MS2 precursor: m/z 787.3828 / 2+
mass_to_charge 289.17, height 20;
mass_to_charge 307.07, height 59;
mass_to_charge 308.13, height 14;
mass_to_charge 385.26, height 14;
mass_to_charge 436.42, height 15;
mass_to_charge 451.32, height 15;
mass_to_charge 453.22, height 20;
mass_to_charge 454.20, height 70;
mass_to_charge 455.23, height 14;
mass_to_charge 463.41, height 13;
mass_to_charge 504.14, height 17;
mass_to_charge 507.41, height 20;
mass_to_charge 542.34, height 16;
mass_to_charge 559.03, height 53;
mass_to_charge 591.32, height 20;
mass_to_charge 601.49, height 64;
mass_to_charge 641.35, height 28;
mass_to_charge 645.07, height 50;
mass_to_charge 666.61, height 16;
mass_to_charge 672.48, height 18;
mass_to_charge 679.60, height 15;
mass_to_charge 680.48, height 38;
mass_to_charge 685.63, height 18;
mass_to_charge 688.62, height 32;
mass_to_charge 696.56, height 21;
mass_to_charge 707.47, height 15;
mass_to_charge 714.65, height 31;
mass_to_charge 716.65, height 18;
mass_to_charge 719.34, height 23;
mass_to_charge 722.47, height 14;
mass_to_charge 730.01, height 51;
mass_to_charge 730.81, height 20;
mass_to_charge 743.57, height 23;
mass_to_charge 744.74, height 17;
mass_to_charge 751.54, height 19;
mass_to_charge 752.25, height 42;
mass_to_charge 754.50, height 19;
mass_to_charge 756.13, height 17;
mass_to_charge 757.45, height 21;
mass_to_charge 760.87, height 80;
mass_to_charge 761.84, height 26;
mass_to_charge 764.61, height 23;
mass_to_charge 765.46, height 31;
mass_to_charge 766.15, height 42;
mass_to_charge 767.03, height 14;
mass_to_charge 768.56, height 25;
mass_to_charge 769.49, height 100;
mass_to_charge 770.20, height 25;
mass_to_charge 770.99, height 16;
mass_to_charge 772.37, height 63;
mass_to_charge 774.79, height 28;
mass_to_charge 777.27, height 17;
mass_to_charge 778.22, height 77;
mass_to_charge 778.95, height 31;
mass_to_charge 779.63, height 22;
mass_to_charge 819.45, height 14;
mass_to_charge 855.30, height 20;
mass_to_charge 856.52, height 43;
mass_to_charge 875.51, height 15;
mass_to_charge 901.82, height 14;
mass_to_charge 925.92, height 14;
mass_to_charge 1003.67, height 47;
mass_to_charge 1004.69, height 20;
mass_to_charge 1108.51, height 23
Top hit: DVAGDIFHQQC[+57.0215]KR
Confidence: 99%
Alternatives: none found
PTMs: carbamidomethylation on C11 | Elemental formula: C66H104N22O21S | Calculated monoisotopic mass: 1572.7467 Da | Precursor neutral mass: 1572.751 Da | Stretches of unproven order: G4-D5, C11-R13
Fragment annotation:
mass_to_charge 289.17, height 20, assignment unknown;
mass_to_charge 307.07, height 59, assignment unknown;
mass_to_charge 308.13, height 14, assignment unknown;
mass_to_charge 385.26, height 14, assignment unknown;
mass_to_charge 436.42, height 15, assignment unknown;
mass_to_charge 451.32, height 15, assignment unknown;
mass_to_charge 453.22, height 20, assignment unknown;
mass_to_charge 454.20, height 70, assignment unknown;
mass_to_charge 455.23, height 14, assignment unknown;
mass_to_charge 463.41, height 13, assignment y3;
mass_to_charge 504.14, height 17, assignment unknown;
mass_to_charge 507.41, height 20, assignment unknown;
mass_to_charge 542.34, height 16, assignment unknown;
mass_to_charge 559.03, height 53, assignment y8²⁺;
mass_to_charge 591.32, height 20, assignment y4;
mass_to_charge 601.49, height 64, assignment unknown;
mass_to_charge 641.35, height 28, assignment unknown;
mass_to_charge 645.07, height 50, assignment y10²⁺;
mass_to_charge 666.61, height 16, assignment unknown;
mass_to_charge 672.48, height 18, assignment unknown;
mass_to_charge 679.60, height 15, assignment unknown;
mass_to_charge 680.48, height 38, assignment y11²⁺;
mass_to_charge 685.63, height 18, assignment unknown;
mass_to_charge 688.62, height 32, assignment unknown;
mass_to_charge 696.56, height 21, assignment unknown;
mass_to_charge 707.47, height 15, assignment unknown;
mass_to_charge 714.65, height 31, assignment unknown;
mass_to_charge 716.65, height 18, assignment unknown;
mass_to_charge 719.34, height 23, assignment y5;
mass_to_charge 722.47, height 14, assignment unknown;
mass_to_charge 730.01, height 51, assignment y12²⁺;
mass_to_charge 730.81, height 20, assignment unknown;
mass_to_charge 743.57, height 23, assignment unknown;
mass_to_charge 744.74, height 17, assignment unknown;
mass_to_charge 751.54, height 19, assignment unknown;
mass_to_charge 752.25, height 42, assignment unknown;
mass_to_charge 754.50, height 19, assignment unknown;
mass_to_charge 756.13, height 17, assignment unknown;
mass_to_charge 757.45, height 21, assignment unknown;
mass_to_charge 760.87, height 80, assignment unknown;
mass_to_charge 761.84, height 26, assignment unknown;
mass_to_charge 764.61, height 23, assignment unknown;
mass_to_charge 765.46, height 31, assignment unknown;
mass_to_charge 766.15, height 42, assignment unknown;
mass_to_charge 767.03, height 14, assignment unknown;
mass_to_charge 768.56, height 25, assignment unknown;
mass_to_charge 769.49, height 100, assignment unknown;
mass_to_charge 770.20, height 25, assignment unknown;
mass_to_charge 770.99, height 16, assignment unknown;
mass_to_charge 772.37, height 63, assignment unknown;
mass_to_charge 774.79, height 28, assignment unknown;
mass_to_charge 777.27, height 17, assignment unknown;
mass_to_charge 778.22, height 77, assignment precursor-H2O²⁺;
mass_to_charge 778.95, height 31, assignment unknown;
mass_to_charge 779.63, height 22, assignment unknown;
mass_to_charge 819.45, height 14, assignment unknown;
mass_to_charge 855.30, height 20, assignment b8;
mass_to_charge 856.52, height 43, assignment y6;
mass_to_charge 875.51, height 15, assignment unknown;
mass_to_charge 901.82, height 14, assignment unknown;
mass_to_charge 925.92, height 14, assignment unknown;
mass_to_charge 1003.67, height 47, assignment y7;
mass_to_charge 1004.69, height 20, assignment y7 isotope;
mass_to_charge 1108.51, height 23, assignment unknown

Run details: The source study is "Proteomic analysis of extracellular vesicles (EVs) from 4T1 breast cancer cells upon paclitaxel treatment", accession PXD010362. The sample was taken from Mus musculus. The sample: strain: 4T1; material: extracellular vesicles; treatment: vehicle (cremophor); time: 72 h; medium: EV-depleted medium with 5% FBS. Instrument for these spectra: LTQ Orbitrap Elite. Fragment tolerance: 0.5 m/z.